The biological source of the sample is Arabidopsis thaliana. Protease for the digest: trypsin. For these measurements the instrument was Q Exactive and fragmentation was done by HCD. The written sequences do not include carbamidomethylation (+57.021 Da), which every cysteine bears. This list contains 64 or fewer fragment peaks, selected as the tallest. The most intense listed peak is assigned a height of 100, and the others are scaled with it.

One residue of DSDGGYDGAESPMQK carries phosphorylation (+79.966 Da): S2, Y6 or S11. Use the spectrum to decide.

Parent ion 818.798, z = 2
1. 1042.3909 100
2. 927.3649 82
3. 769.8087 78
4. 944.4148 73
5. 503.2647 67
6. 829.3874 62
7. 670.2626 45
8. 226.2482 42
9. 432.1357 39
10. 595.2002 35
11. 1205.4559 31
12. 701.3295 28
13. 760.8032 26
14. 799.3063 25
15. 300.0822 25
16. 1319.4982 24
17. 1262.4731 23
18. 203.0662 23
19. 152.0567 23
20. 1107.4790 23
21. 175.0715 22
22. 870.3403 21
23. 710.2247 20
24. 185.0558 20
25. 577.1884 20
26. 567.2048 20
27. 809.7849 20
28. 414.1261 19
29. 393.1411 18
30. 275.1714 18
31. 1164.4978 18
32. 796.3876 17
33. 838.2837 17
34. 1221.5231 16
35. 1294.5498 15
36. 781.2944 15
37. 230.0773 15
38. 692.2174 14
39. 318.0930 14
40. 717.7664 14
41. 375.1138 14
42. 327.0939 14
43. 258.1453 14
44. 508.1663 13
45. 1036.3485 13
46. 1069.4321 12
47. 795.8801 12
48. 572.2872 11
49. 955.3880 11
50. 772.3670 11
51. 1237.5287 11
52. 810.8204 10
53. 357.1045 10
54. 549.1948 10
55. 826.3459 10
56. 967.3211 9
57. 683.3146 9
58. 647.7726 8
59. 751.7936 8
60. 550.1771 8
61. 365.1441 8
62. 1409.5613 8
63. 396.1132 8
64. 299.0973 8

site: S11 | peptide: DSDGGYDGAES[+79.9663]PMQK. Compatible with y5+ at 670.2626, y8+ at 927.3649 and y9+ at 1042.3909: S11. Not compatible: Y6. Checked against y5+ at 670.2626, y8+ at 927.3649 and y9+ at 1042.3909: S11 fits, no fit for S2.

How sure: confident
What each peak is: 275.1714 [y2+ +QK]; 503.2647 [y4+ +PM]; 670.2626 [y5+ +S[+79.9663]]; 799.3063 [y6+ +E]; 870.3403 [y7+ +A]; 927.3649 [y8+ +G]; 1042.3909 [y9+ +D]; 1205.4559 [y10+ +Y]; 1262.4731 [y11+ +G]; 1319.4982 [y12+ +G]; 717.7664 [y13++ +D]; 203.0662 [b2+ +DS]; 318.0930 [b3+ +D]; 375.1138 [b4+ +G]; 432.1357 [b5+ +G]; 595.2002 [b6+ +Y]; 710.2247 [b7+ +D]; 838.2837 [b9+ +GA]; 967.3211 [b10+ +E]; 258.1453 [y2-NH3+]; 572.2872 [y5-H3PO4+]; 701.3295 [y6-H3PO4+]; 781.2944 [y6-H2O+]; 772.3670 [y7-H3PO4+]; 829.3874 [y8-H3PO4+]; 944.4148 [y9-H3PO4+]; 1107.4790 [y10-H3PO4+]; 1164.4978 [y11-H3PO4+]; 1221.5231 [y12-H3PO4+]; 185.0558 [b2-H2O+]; 300.0822 [b3-H2O+]; 357.1045 [b4-H2O+]; 414.1261 [b5-H2O+]; 577.1884 [b6-H2O+]; 692.2174 [b7-H2O+]; 1036.3485 [b11-H3PO4+]; 175.0715 [a2+]; 567.2048 [a6+]; 769.8087 [p-H3PO4++]; 809.7849 [p-H2O++]; 230.0773 [internal-DGG]; 393.1411 [internal-DGGY]